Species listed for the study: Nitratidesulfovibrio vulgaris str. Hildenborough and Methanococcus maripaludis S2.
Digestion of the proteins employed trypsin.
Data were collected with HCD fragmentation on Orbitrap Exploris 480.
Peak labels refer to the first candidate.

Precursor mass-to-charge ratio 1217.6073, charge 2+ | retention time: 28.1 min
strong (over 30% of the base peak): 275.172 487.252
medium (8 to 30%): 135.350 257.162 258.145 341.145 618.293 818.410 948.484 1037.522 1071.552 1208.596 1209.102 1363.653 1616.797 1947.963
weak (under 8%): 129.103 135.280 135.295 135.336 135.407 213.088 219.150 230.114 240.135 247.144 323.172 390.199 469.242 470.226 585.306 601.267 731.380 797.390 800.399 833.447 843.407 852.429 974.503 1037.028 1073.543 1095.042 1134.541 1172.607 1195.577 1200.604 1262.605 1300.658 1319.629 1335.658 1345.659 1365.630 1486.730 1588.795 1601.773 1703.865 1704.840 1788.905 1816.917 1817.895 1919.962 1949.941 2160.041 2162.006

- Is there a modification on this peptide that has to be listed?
  Negative.

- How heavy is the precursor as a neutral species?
  (m/z − 1.00728) × 2 = 2433.200 Da.

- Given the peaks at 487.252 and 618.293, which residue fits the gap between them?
  The peaks are 131.041 apart, matching methionine (M) with residue mass 131.040.

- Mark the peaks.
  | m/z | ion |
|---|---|
| 275.172 | y_2 +QK |
| 390.199 | y_3 +D |
| 487.252 | y_4 +P |
| 618.293 | y_5 +M |
| 731.380 | y_6 +L |
| 818.410 | y_7 +S |
| 974.503 | y_9 +GV |
| 1071.552 | y_10 +P |
| 1172.607 | y_11 +T |
| 1300.658 | y_12 +Q |
| 1486.730 | y_14 +GE |
| 1601.773 | y_15 +D |
| 1037.028 | y_19++ |
| 247.144 | b_2 +VF |
| 833.447 | b_7 |
| 948.484 | b_8 +D |
| 1134.541 | b_10 +GE |
| 1262.605 | b_11 +Q |
| 1363.653 | b_12 +T |
| 1616.797 | b_15 +PGV |
| 852.429 | b_16++ +S |
| 1816.917 | b_17 +L |
| 1947.963 | b_18 +M |
| 2160.041 | b_20 +PD |
| 129.103 | y_1-H2O |
| 257.162 | y_2-H2O |
| 258.145 | y_2-NH3 |
| 469.242 | y_4-H2O |
| 470.226 | y_4-NH3 |
| 601.267 | y_5-NH3 |
| 800.399 | y_7-H2O |
| 1345.659 | b_12-H2O |
| 843.407 | b_16-H2O++ |
| 219.150 | a_2 |
| 1335.658 | a_12 |
| 1588.795 | a_15 |
| 1919.962 | a_18 |
| 1208.596 | prec-H2O++ |
| 1209.102 | prec-NH3++ |
| 213.088 | internal PD |
| 230.114 | internal QT |
| 341.145 | internal PDQ |
| 585.306 | internal PGVSLM |
| 1037.522 | y_19++ iso1 |

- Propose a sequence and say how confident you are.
  * VFDTTLRDGEQTPGVSLMPDQK (very high, 99%)

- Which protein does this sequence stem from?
  2-isopropylmalate synthase (leuA, Q6LYC8, Methanococcus maripaludis), residues 26 to 47.

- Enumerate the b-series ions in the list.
  b2, b7, b8, b10, b11, b12, b15, b16, b17, b18 and b20.